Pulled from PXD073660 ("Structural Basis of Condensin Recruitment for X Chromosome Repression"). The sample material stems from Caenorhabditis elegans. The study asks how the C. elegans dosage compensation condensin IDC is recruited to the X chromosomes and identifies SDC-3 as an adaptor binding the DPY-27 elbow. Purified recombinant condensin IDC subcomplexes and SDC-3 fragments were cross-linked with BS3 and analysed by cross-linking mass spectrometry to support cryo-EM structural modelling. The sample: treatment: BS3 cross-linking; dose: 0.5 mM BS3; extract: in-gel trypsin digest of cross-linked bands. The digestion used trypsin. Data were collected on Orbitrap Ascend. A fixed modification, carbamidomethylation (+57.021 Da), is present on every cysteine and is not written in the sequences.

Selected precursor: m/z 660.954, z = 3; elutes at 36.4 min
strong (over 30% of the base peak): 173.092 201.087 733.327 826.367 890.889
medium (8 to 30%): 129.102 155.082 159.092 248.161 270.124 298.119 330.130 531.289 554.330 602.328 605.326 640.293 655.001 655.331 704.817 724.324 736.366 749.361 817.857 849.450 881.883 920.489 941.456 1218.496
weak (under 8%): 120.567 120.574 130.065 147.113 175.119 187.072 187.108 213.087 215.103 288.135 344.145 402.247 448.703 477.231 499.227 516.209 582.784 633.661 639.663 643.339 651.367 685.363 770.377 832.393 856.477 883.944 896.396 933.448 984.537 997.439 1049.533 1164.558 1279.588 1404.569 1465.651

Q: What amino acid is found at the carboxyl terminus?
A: Lysine, i.e. K.

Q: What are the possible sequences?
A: AEEWGEDDEAIMKNDTK, very high

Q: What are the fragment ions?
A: 733.327 (y13++), 201.087 (b2), 826.367 (y14++), 173.092 (a2), 890.889 (y15++), 248.161 (y2), 881.883 (y15-H2O++), 330.130 (b3), 736.366 (y6), 640.293 (y11++), 159.092 (Imm-W), 704.817 (y12++), 849.450 (y7), 129.102 (y1-H2O), 920.489 (y8), 605.326 (y5), 724.324 (y13-H2O++), 817.857 (y14-NH3++), 477.231 (y4), 187.072 (internal GE), 147.113 (y1), 516.209 (b4), 1049.533 (y9), 1279.588 (y11), 1164.558 (y10), 1465.651 (y13), 582.784 (y10++)
Looks chimeric with: VDELKGTLQTM(ox)M(ox)AENIR (3+), giving 175.119 (y1), 215.103 (b2), 344.145 (b3), 402.247 (y3), 531.289 (y4), 602.328 (y5), 749.361 (y6), 856.477 (b8), 896.396 (y7), 984.537 (b9), 997.439 (y8)